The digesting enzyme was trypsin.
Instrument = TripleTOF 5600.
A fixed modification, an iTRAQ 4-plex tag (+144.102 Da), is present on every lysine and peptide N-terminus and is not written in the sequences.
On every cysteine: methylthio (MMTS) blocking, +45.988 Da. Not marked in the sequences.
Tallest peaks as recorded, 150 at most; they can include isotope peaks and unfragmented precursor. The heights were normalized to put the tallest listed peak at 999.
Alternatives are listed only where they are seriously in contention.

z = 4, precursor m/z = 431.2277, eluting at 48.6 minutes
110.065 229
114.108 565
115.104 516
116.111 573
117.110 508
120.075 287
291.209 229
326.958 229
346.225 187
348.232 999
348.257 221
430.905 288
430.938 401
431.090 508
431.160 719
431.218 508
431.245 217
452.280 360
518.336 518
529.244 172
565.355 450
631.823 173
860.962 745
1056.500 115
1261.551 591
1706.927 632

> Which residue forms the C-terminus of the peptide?
It is lysine (K).

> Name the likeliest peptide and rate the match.
LHGILCDDM(+15.99)GLGK 0.90

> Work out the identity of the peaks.
291.209: y1
348.232: y2
518.336: y4
452.280: b3
565.355: b4
529.244: b8 2+
1261.551: b10
431.218: prec 4+
114.108: tag reporter
115.104: tag reporter
116.111: tag reporter
117.110: tag reporter

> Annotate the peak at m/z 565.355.
It is b4 at m/z 565.355: the first 4 residues (LHGI), charge 1+.

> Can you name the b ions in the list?
b3, b4, b8 and b10.

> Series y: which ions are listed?
y1, y2 and y4.